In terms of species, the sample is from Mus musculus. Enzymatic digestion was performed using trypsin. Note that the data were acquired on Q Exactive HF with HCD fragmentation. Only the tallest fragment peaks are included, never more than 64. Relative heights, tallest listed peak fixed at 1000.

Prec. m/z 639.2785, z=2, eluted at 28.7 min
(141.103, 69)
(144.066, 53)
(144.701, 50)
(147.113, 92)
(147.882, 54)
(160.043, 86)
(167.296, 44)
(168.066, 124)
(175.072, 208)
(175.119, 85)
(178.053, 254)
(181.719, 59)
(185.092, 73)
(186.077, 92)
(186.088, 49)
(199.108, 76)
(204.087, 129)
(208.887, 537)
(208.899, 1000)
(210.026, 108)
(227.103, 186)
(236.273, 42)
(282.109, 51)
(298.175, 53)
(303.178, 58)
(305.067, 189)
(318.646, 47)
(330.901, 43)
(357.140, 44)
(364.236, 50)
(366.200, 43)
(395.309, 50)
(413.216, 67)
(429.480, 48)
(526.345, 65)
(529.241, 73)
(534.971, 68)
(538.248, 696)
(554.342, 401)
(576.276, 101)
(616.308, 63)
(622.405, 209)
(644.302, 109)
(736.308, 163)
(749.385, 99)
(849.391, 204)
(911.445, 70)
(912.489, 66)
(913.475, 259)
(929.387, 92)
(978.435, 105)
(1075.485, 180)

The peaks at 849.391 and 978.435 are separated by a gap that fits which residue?
The spacing of 129.044 matches glutamate (E), whose residue mass is 129.043.

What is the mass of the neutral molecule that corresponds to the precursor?
Neutral mass: 1276.542 Da; formula: (m/z − 1.00728) × 2.

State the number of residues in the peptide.
The peptide has 10 residues.

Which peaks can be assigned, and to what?
* 147.113 = y1 +K
* 576.276 = y4 +HYE
* 736.308 = y5 +C(+57.02)
* 849.391 = y6 +I
* 978.435 = y7 +E
* 1075.485 = y8 +P
* 538.248 = y8^2+
* 529.241 = y8-H2O^2+
* 282.109 = b3-H2O
* 175.072 = a2

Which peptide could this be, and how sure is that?
- DSPEIC(+57.02)HYEK, 98%

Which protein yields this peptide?
Repulsive guidance molecule A (Rgma, Q6PCX7), residues 141 to 150.

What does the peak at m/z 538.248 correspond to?
The signal at m/z 538.248 is annotated y8^2+: the last 8 residues (PEICHYEK), charge 2+.